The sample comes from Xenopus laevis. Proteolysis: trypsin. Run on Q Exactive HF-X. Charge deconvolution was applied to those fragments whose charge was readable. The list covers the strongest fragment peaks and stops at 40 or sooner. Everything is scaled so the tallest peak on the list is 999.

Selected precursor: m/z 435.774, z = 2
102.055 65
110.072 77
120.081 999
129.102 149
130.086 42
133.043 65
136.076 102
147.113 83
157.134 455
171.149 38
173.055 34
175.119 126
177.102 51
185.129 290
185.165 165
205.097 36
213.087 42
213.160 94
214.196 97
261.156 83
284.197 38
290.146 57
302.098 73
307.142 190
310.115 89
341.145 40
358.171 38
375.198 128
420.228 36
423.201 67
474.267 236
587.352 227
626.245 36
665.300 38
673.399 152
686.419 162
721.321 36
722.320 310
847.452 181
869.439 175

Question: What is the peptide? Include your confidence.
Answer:
1. ALVIVNNK | very strong, 99%

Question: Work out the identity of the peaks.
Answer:
y1 +K	147.113
y2 +N	261.156
y3 +N	375.198
y4 +V	474.267
y5 +I	587.352
y6 +V	686.419
b2 +AL	185.129
b3 +V	284.197
y1-H2O	129.102
y1-NH3	130.086
y3-NH3	358.171
a2	157.134

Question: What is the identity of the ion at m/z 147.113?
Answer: The annotation at m/z 147.113 is y1, which stands for the last residue (K), charge 1+.